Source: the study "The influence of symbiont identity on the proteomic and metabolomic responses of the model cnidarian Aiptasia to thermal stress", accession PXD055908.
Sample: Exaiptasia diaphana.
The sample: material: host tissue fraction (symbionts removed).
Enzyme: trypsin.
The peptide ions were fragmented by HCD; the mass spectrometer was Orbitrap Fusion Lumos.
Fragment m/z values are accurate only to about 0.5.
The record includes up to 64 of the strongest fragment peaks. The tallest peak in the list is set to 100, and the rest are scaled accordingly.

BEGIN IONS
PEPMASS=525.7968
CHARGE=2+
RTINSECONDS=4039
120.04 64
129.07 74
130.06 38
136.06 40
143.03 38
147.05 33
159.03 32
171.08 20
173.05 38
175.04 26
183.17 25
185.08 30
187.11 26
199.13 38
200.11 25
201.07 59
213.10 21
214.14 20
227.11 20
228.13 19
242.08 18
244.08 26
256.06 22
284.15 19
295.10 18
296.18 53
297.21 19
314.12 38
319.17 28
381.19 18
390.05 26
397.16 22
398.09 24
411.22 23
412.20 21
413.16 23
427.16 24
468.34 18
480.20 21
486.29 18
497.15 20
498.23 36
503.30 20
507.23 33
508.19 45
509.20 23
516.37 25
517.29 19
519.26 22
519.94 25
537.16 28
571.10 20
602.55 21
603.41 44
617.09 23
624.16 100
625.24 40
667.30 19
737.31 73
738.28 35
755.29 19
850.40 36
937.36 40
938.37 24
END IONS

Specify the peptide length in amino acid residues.
Length: 9 residues.

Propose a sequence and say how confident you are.
LSILSFAD[Carbamidomethyl]K [strong]

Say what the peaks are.
mz,ion
147.05,y1
319.17,y2
390.05,y3
537.16,y4
624.16,y5
737.31,y6
850.40,y7
937.36,y8
201.07,b2
314.12,b3
427.16,b4
129.07,y1-H2O
296.18,b3-H2O
173.05,a2
486.29,a5
120.04,immonium F
625.24,y5 isotope
738.28,y6 isotope
938.37,y8 isotope

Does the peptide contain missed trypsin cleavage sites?
Count: 0.

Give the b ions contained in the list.
b2, b3 and b4.

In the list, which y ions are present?
y1, y2, y3, y4, y5, y6, y7 and y8.